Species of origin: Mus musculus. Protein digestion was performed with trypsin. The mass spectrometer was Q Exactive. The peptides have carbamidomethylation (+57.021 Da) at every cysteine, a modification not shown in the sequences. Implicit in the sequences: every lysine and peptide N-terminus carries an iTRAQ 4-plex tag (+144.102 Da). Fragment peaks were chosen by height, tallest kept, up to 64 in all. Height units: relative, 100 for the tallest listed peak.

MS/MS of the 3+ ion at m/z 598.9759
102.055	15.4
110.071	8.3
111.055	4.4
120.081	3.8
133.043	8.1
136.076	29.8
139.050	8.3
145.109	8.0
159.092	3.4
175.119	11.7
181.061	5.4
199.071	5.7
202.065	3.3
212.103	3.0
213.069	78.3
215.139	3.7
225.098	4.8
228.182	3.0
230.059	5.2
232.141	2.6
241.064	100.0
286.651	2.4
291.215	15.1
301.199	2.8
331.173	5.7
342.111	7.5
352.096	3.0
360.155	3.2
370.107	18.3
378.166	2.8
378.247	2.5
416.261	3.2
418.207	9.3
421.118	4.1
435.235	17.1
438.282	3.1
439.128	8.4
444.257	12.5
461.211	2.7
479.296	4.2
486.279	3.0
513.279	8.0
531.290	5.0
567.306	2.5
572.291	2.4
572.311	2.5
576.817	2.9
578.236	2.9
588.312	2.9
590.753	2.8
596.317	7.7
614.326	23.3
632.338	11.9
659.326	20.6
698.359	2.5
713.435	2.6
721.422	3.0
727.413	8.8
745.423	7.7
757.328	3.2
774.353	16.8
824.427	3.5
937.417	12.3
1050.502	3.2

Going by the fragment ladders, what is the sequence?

Precursor: m/z 598.9759; charge: 3+; neutral mass: 1793.906 Da.

y ions read from the C-terminal end; the starting point is water plus a proton (19.018):
y1 175.119: +156.101 = R
y3 435.235: +260.116 = a gap, perhaps L/I + M(+15.99), or P + Y
y4 572.291: +137.056 = H
y5 659.326: +87.035 = S
y6 774.353: +115.027 = perhaps D
y7 937.417: +163.064 = Y
y8 1050.502: +113.085 = L/I
Beyond the last y ion, up to the whole peptide (MH+): 744.41 = a gap (residues unknown)

b series, read from the N-terminus, beginning at a proton (1.007):
b(n) 331.173: +330.166 = a gap, perhaps W, or A + D, or E + G, after taking off the terminal +144.10
b(n) 444.257: +113.084 = L/I
b(n) 531.290: +87.033 = S
b(n) 632.338: +101.048 = T
b(n) 745.423: +113.085 = L/I

Partial sequence: <330.166>LSTLLY<115.027>SH<260.116>R. L is written for L/I.

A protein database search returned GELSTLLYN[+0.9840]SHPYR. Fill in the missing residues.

330.166 Da is [+144.1021]-GE, whose residues add up to 330.166.
115.027 Da is N[+0.9840], whose residues add up to 115.027.
260.116 Da is PY, whose residues add up to 260.116.
Total: 1793.907 Da calculated, 1793.906 Da from the precursor.

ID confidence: confident
Marked peaks:
immonium Y 136.076
b5-18 614.326
y5 659.326
y3 435.235
y6 774.353
immonium E 102.055
b3 444.257
y7 937.417
b5 632.338
y1 175.119
y3-17 418.207
b6-18 727.413
immonium H 110.071
tag ion 145.109
b4-18 513.279
b6 745.423
b2 331.173
b4 531.290
y6-17 757.328
y8 1050.502
a3 416.261
y4^2+ 286.651
y4 572.291